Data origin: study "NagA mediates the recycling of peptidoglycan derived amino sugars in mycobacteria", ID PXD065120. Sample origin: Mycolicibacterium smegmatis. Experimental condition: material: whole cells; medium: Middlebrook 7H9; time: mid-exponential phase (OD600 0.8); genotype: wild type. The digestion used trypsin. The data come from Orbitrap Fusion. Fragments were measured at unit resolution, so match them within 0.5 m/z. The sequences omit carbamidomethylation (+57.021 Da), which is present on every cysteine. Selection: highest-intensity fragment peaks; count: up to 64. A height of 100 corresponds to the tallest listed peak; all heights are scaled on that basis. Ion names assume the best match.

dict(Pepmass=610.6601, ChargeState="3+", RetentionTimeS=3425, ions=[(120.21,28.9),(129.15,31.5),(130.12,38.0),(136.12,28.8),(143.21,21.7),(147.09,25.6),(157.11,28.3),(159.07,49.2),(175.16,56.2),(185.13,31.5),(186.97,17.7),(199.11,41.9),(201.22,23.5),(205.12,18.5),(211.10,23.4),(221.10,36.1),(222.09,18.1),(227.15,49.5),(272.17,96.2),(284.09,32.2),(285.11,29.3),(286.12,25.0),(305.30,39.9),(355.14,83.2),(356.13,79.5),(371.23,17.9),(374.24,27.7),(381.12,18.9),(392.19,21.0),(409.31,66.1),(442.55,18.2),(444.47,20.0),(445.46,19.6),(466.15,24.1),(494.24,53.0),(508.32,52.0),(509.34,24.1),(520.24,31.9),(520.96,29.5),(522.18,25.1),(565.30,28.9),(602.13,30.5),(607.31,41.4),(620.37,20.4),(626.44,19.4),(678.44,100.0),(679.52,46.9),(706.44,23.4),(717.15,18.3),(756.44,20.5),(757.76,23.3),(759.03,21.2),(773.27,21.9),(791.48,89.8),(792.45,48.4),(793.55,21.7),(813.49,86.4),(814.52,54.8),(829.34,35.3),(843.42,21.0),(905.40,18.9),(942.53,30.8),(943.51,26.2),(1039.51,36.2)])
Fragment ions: 120.21 imm(F), 143.21 a2+, 157.11 y1-H2O+, 175.16 y1+, 205.12 y3++, 272.17 y2+, 305.30 y5++, 392.19 y3-NH3+, 409.31 y3+, 494.24 b5+, 508.32 y4+, 520.24 y9++, 607.31 b6+, 678.44 b7+, 679.52 b7+ 13C, 756.44 y6+, 773.27 y14++, 791.48 b8+, 792.45 b8+ 13C, 813.49 y7+, 814.52 y7+ 13C, 942.53 y8+, 1039.51 y9+
Candidate: IGDAHLALPEGFTVHPR (confidence 99%)
Mods: none; Molecular formula: C83H128N24O23; Precursor mass error: +0.0 ppm; Protein: Multifunctional 2-oxoglutarate metabolism enzyme (kgd, A0R2B1); Taxon: Mycolicibacterium smegmatis